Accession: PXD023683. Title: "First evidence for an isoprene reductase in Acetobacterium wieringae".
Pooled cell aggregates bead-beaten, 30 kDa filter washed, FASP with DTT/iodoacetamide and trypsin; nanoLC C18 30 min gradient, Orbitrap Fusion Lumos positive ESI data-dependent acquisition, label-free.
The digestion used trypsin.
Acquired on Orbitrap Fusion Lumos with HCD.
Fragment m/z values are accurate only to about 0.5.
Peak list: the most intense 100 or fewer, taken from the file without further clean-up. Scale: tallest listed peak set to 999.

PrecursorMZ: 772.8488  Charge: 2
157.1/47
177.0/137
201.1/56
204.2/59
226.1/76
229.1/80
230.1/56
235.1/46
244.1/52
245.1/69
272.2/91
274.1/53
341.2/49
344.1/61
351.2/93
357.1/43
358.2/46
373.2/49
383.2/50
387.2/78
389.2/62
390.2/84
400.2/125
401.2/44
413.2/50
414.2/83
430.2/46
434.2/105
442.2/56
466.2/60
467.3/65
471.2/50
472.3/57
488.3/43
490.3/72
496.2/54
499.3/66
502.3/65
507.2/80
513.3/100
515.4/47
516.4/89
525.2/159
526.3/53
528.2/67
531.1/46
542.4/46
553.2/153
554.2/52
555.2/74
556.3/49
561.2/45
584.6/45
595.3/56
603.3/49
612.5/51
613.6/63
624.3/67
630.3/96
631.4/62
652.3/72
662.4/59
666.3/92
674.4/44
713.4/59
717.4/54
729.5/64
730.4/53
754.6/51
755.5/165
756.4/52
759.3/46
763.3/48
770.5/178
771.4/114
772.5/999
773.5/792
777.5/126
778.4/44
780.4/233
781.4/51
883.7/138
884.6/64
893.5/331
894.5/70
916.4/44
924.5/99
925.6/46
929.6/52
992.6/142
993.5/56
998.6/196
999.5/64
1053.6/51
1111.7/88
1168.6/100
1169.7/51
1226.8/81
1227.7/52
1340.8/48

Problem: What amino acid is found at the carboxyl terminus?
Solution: K, lysine.

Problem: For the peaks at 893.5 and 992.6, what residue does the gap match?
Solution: The difference is 99.1, which corresponds to valine (V), residue mass 99.1.

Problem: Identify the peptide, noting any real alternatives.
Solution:
1. [Gln->pyro-Glu]-QDYYVINAEDFGK [confident, 99%]

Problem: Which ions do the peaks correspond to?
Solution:
* 893.5 = y8
* 780.4 = y7
* 525.2 = a4
* 553.2 = b4
* 992.6 = y9
* 351.2 = y3
* 666.3 = y6
* 390.2 = b3
* 652.3 = b5
* 894.5 = y8 M+1
* 624.3 = a5
* 466.2 = y4
* 204.2 = y2
* 595.3 = y5
* 993.5 = y9 M+1
* 717.4 = y12^2+
* 554.2 = b4 M+1
* 781.4 = y7 M+1
* 373.2 = b3-NH3

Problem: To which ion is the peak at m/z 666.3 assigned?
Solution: That peak, m/z 666.3, is y6: the last 6 residues (AEDFGK), charge 1+.

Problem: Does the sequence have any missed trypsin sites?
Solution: It has none.